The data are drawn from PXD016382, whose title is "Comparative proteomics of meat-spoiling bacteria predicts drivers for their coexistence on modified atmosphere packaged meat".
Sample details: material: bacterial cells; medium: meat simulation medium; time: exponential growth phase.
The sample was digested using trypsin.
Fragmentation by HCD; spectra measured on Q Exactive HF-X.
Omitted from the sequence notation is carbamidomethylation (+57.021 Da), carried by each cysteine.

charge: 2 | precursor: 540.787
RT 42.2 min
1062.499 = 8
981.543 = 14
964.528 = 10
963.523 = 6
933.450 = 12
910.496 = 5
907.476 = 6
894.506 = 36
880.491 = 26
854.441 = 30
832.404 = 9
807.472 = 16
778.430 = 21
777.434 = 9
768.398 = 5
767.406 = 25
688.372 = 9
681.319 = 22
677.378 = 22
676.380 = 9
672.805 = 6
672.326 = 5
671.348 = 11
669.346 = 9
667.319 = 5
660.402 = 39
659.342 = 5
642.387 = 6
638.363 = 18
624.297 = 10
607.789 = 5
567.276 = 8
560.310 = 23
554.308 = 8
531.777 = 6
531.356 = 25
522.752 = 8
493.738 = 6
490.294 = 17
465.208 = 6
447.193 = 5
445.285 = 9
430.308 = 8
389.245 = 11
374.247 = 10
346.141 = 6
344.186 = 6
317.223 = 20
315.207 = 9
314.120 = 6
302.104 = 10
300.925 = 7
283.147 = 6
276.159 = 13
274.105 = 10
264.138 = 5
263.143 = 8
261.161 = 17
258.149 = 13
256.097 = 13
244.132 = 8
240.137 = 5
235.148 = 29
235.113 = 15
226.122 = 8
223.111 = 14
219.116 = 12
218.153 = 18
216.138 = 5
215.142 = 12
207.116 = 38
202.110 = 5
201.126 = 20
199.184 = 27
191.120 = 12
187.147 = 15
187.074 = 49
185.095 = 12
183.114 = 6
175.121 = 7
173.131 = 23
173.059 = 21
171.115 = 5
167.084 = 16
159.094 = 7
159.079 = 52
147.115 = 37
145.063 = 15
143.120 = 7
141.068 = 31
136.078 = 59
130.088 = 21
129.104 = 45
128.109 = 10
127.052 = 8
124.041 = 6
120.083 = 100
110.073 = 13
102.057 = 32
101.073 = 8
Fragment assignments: 102.057 -> immonium E; 120.083 -> immonium F; 129.104 -> y1-H2O; 130.088 -> y1-NH3; 147.115 -> y1; 159.079 -> a2; 187.074 -> b2; 201.126 -> y2-NH3; 218.153 -> y2; 256.097 -> b3-H2O; 274.105 -> b3; 317.223 -> y3; 344.186 -> internal ETI; 430.308 -> y4; 465.208 -> internal SFET; 531.356 -> y5; 642.387 -> y6-H2O; 660.402 -> y6; 807.472 -> y7; 894.506 -> y8
Candidate: GESFETIVAK
Match probability: 0.90
Theoretical neutral mass: 1079.5499 Da; Matched intensity: 36%; Bond coverage: 8 of 9; Source protein: Fatty acid-binding protein DegV (CKN69_04640, A0A7Z8D1B2); Position in protein: 454-463; Protein's organism: Carnobacterium divergens; Stretches of unproven order: G1-E2
Likely co-fragmented peptide: FSEEKVEHFNNLQDALNK, charge 4, m/z 541.28; its peaks: 235.113 -> b2; 261.161 -> y2; 374.247 -> y3; 445.285 -> y4; 560.310 -> y5; 688.372 -> y6